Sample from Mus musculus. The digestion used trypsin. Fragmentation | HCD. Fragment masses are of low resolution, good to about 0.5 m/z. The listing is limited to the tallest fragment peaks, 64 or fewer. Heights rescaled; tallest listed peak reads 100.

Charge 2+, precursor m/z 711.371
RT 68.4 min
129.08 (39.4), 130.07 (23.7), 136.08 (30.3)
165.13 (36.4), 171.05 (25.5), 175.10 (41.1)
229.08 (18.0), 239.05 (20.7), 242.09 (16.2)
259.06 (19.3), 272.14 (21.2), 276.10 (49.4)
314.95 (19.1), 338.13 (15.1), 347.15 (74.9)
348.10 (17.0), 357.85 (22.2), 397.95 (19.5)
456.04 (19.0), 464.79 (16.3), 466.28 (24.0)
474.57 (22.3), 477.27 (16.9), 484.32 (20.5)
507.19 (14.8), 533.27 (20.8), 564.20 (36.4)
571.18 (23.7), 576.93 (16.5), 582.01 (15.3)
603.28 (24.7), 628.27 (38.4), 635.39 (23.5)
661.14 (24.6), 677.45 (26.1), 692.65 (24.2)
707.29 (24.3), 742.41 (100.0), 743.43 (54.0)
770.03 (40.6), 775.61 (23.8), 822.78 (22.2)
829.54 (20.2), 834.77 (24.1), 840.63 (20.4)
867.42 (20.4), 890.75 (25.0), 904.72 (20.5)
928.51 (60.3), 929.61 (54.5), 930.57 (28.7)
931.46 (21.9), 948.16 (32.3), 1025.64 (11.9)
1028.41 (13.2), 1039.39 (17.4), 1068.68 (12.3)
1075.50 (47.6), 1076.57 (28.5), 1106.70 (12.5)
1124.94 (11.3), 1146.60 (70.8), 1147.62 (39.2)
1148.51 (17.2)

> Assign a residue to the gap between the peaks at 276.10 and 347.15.
The gap is 71.05, which matches alanine (A), residue mass 71.04.

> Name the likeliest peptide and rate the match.
1) FQAFWGNSPIVR (99%)

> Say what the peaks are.
175.10 [y1]; 259.06 [b2-NH3]; 276.10 [b2]; 347.15 [b3]; 464.79 [y8(2+)]; 466.28 [y4-H2O or a4]; 477.27 [b4-NH3]; 484.32 [y4]; 742.41 [y7]; 743.43 [y7 M+1]; 928.51 [y8]; 1075.50 [y9]; 1076.57 [y9 M+1]; 1146.60 [y10]; 1147.62 [y10 M+1]

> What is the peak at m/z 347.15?
Ion: b3. m/z: 347.15. Corresponds to the first 3 residues (FQA), charge 1+.

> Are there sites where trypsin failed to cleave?
Count: 0.